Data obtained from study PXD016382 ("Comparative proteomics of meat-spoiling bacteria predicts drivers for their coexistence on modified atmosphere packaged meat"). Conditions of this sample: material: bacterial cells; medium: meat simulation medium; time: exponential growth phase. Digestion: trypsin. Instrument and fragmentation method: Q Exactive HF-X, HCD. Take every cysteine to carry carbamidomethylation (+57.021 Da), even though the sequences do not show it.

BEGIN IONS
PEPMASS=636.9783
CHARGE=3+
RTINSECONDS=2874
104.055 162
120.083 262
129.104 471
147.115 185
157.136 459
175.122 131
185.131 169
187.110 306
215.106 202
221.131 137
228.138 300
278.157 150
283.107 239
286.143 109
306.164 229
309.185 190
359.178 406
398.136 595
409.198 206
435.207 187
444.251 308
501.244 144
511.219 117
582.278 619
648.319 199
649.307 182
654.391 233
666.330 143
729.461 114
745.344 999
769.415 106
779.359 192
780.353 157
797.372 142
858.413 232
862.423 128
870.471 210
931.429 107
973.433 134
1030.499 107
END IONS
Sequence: unassigned